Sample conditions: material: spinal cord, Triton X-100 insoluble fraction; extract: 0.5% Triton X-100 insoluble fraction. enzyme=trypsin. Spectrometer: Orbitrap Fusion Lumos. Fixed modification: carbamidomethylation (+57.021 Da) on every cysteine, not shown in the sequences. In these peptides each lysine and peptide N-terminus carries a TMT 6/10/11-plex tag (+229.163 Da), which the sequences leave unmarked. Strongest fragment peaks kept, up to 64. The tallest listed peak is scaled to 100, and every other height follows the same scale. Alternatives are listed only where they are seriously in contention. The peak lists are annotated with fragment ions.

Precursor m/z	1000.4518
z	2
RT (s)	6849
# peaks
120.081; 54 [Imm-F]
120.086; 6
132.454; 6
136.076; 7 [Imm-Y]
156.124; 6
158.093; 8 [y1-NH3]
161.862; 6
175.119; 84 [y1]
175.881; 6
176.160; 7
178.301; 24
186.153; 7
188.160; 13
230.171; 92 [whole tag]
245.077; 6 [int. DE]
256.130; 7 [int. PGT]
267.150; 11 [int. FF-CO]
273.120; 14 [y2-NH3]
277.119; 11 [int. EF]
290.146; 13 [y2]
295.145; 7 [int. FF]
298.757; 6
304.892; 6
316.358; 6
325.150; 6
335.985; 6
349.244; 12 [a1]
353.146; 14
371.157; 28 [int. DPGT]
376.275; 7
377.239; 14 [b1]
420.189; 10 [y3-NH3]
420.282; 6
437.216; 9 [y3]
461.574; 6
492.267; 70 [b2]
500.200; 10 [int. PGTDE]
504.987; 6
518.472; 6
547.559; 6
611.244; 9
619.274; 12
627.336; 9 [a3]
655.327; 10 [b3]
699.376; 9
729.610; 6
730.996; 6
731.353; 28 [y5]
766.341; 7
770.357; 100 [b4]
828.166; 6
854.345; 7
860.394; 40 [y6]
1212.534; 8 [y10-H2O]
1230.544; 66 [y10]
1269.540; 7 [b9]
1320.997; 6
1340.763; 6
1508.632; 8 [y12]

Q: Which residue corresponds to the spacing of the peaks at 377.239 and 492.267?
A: A gap of 115.028 fits aspartate (D), residue mass 115.027.

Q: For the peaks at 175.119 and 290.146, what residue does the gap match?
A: A gap of 115.027 fits aspartate (D), residue mass 115.027.

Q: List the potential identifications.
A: FDYDPGTDEFFFDR
Confidence: 99%
Other candidates: none found

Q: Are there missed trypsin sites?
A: Missed cleavages: none.

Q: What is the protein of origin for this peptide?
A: Voltage-gated potassium channel KCNC3 (Kcnc3, Q63959), residues 128 to 141.

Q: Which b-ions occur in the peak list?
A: b1, b2, b3, b4 and b9.

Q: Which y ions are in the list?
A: y1, y2, y3, y5, y6, y10 and y12.